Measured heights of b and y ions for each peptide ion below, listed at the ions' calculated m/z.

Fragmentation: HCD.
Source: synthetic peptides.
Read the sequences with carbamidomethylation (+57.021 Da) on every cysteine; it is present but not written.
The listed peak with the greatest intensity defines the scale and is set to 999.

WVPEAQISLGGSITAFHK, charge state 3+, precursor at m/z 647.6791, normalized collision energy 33
147.11 : 170 "y1"
284.17 : 300 "y2"
286.15 : 410 "b2"
358.71 : 40 "y6 2+"
430.73 : 30 "y8 2+"
431.24 : 240 "y3"
459.25 : 140 "y9 2+"
502.28 : 210 "y4"
515.79 : 40 "y10 2+"
559.30 : 30 "y11 2+"
603.32 : 519 "y5"
715.39 : 90 "y14 2+"
716.41 : 150 "y6"
803.44 : 120 "y7"
828.44 : 529 "y16 2+"
860.46 : 290 "y8"
917.48 : 999 "y9"
1030.57 : 300 "y10"
1117.60 : 719 "y11"
1230.68 : 230 "y12"
1358.74 : 30 "y13"
1429.78 : 90 "y14"

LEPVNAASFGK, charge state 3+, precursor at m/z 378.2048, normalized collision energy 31
147.11 : 609 "y1"
204.13 : 999 "y2"
243.13 : 839 "b2"
340.19 : 190 "b3"
351.20 : 360 "y3"
438.23 : 250 "y4"
439.26 : 210 "b4"
509.27 : 310 "y5"
580.31 : 220 "y6"
694.35 : 240 "y7"
793.42 : 130 "y8"

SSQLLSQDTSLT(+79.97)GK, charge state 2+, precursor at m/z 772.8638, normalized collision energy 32
147.11 : 120 "y1"
175.07 : 70 "b2"
204.13 : 110 "y2"
303.13 : 669 "b3"
385.15 : 80 "y3"
416.21 : 749 "b4"
465.20 : 70 "y8 2+"
529.30 : 180 "b5"
585.26 : 140 "y5"
686.31 : 170 "y6"
801.34 : 220 "y7"
1016.43 : 999 "y9"
1129.51 : 430 "y10"
1242.60 : 220 "y11"